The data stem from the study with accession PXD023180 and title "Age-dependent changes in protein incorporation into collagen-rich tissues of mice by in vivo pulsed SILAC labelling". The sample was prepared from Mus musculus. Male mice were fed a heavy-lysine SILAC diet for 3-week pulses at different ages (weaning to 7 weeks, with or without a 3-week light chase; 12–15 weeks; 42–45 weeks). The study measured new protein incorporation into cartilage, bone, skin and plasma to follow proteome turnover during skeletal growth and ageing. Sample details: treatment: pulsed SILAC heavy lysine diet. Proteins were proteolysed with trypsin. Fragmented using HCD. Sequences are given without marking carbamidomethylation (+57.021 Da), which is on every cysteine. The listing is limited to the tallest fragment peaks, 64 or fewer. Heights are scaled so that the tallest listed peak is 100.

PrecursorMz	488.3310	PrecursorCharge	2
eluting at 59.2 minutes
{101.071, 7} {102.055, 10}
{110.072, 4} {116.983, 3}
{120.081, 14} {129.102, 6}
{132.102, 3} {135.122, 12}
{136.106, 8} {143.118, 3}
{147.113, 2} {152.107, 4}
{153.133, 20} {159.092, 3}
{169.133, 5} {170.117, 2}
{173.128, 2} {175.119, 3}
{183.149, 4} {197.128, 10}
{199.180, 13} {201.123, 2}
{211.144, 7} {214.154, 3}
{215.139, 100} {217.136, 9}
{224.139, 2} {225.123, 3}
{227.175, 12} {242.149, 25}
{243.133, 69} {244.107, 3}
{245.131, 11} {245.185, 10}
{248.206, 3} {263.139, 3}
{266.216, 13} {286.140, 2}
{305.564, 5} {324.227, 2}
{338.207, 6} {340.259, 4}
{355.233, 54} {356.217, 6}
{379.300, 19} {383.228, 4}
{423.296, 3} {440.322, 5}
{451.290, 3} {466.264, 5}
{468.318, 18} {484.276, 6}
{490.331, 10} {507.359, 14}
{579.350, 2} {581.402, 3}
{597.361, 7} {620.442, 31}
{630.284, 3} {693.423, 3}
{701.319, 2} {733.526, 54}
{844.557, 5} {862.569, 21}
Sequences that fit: {"LEILQLLK[Label:13C(6)]": "50%", "LEILQIIK[Label:13C(6)]": "50%"}
The I/L forms fit the peaks equally well.
Assigned peaks (top candidate): 153.133 = y1, 266.216 = y2, 379.300 = y3, 507.359 = y4, 620.442 = y5, 733.526 = y6, 862.569 = y7, 243.133 = b2, 356.217 = b3, 597.361 = b5, 135.122 = y1-H2O, 136.106 = y1-NH3, 248.206 = y2-H2O, 490.331 = y4-NH3, 844.557 = y7-H2O, 225.123 = b2-H2O, 338.207 = b3-H2O, 451.290 = b4-H2O, 579.350 = b5-H2O, 693.423 = b6-NH3, 215.139 = a2, 199.180 = internal IL-CO, 214.154 = internal LQ-CO, 227.175 = internal IL, 242.149 = internal LQ, 355.233 = internal ILQ, 468.318 = internal ILQL, 484.276 = internal EILQ, 101.071 = immonium Q, 102.055 = immonium E